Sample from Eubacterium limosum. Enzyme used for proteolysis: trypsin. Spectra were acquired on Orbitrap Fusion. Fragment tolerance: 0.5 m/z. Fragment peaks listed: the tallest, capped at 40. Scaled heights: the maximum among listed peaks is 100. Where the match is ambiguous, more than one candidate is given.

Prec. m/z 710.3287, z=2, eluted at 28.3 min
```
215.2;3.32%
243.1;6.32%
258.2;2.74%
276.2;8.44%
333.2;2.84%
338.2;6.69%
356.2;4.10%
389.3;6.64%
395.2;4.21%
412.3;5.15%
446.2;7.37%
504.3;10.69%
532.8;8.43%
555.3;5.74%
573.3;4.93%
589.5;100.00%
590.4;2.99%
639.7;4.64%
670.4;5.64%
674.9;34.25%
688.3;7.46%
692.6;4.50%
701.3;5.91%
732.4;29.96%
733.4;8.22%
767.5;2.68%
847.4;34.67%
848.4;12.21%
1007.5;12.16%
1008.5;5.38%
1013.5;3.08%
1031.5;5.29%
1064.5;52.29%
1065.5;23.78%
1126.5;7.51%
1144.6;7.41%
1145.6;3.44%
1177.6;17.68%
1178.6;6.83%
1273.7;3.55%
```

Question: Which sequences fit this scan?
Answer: EIIGC[Carbamidomethyl]DPMDIEK
Probability correct: 99%

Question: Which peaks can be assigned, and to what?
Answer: a2+ = 215.2; b2+ = 243.1; y2-H2O+ = 258.2; y2+ = 276.2; b3-H2O+ = 338.2; b3+ = 356.2; y3+ = 389.3; b4-H2O+ = 395.2; y4+ = 504.3; y9++ = 532.8; b5-H2O+ = 555.3; b5+ = 573.3; y10++ = 589.5; b6-H2O+ = 670.4; b6+ = 688.3; parent-H2O++ = 701.3; y6+ = 732.4; y6+ M+1 = 733.4; b7-H2O+ = 767.5; y7+ = 847.4; y7+ M+1 = 848.4; y8+ = 1007.5; y8+ M+1 = 1008.5; b9-H2O+ = 1013.5; b9+ = 1031.5; y9+ = 1064.5; y9+ M+1 = 1065.5; b10-H2O+ = 1126.5; b10+ = 1144.6; b10+ M+1 = 1145.6; y10+ = 1177.6; y10+ M+1 = 1178.6